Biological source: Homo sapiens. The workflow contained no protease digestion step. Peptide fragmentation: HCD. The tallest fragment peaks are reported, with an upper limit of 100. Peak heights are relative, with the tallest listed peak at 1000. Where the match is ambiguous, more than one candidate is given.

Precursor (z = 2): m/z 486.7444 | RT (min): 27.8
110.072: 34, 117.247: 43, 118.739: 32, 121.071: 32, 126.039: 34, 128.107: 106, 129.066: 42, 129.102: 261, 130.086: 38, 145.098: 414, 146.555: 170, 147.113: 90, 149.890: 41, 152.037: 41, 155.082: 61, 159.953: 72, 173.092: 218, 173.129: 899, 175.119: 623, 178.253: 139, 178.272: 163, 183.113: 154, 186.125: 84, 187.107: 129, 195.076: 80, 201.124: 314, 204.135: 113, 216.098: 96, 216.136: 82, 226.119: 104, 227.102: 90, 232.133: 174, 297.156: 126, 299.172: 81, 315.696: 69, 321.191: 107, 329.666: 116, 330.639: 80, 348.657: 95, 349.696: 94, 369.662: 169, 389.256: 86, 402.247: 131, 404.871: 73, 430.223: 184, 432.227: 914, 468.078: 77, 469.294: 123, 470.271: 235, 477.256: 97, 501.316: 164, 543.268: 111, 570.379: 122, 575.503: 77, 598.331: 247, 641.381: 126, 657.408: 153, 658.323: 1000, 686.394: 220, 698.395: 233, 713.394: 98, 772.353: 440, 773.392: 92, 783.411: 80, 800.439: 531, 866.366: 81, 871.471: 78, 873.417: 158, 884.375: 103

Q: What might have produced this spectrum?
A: VTNPEPMGK
Reliability: 0.99

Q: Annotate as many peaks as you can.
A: 129.102 -> y(1)-H2O; 130.086 -> y(1)-NH3; 147.113 -> y(1); 173.129 -> a(2); 183.113 -> b(2)-H2O; 186.125 -> y(2)-H2O; 187.107 -> y(2)-NH3; 201.124 -> b(2); 204.135 -> y(2); 297.156 -> b(3)-H2O; 329.666 -> y(6)++; 432.227 -> y(4); 658.323 -> y(6); 873.417 -> y(8)